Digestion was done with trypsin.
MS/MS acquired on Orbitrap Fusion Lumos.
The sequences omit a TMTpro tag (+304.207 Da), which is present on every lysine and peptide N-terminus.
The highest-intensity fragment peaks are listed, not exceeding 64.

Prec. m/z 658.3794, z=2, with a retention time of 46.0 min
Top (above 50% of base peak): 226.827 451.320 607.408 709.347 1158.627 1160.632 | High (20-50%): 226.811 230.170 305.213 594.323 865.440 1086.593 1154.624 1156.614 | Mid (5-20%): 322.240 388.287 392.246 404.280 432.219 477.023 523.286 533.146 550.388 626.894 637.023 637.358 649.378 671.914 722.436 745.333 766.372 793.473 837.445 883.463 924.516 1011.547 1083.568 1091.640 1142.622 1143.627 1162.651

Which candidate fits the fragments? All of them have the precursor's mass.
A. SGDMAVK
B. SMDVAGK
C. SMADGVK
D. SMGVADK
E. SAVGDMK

C
Counting the matched b and y ions gives 6 for A, 6 for B, 12 for C, 6 for D and 4 for E.

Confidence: 99%
Matched peaks: {"607.41": "y3", "709.35": "b4", "451.32": "y1", "305.21": "tag ion", "865.44": "b6", "594.32": "b3", "722.44": "y4", "793.47": "y5", "392.25": "b1", "649.38": "prec-H2O²⁺", "766.37": "b5", "924.52": "y6", "550.39": "y2", "523.29": "b2", "837.45": "a6"}